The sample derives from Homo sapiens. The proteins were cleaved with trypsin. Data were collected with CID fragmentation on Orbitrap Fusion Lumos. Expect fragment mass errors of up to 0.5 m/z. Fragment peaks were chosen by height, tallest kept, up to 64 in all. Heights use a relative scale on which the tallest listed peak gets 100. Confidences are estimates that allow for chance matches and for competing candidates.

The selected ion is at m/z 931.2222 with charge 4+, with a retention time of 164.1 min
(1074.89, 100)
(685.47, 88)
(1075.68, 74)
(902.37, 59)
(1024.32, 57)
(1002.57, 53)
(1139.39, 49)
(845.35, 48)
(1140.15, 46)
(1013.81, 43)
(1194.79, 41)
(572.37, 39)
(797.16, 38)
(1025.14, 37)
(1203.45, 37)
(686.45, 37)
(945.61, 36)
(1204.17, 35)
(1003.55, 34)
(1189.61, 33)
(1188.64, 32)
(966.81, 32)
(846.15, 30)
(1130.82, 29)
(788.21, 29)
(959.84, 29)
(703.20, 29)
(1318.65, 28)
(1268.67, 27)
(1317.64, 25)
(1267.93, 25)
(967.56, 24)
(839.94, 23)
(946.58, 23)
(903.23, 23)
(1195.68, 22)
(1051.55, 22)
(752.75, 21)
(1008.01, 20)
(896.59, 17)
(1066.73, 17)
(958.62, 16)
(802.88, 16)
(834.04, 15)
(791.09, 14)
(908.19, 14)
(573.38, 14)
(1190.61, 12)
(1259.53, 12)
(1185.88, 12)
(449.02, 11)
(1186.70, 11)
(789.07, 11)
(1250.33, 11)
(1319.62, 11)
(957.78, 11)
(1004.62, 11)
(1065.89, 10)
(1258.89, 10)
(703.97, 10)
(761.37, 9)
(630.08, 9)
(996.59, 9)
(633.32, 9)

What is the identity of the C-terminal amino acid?
Arginine, i.e. R.

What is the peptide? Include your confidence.
(tmt)-VAGDLPYGWEQETDENGQVFFVDHINK(tmt)R
P(correct): 99%
Other contenders: none found

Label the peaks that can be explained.
449.02 y5^2+, 572.37 b4, 573.38 b4 isotope, 685.47 b5, 686.45 b5 isotope, 896.59 y5, 945.61 b7, 946.58 b7 isotope, 966.81 y14^2+, 1002.57 b8, 1003.55 b8 isotope, 1024.32 y15^2+, 1074.89 y16^2+, 1139.39 y17^2+, 1188.64 b9, 1203.45 y18^2+, 1267.93 y19^2+, 1317.64 b10

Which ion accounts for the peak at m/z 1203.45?
That peak, m/z 1203.45, is y18^2+: the last 18 residues (QETDENGQVFFVDHINKR), charge 2+.

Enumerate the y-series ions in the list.
y5, y14, y15, y16, y17, y18 and y19.

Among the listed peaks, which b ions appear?
b4, b5, b7, b8, b9 and b10.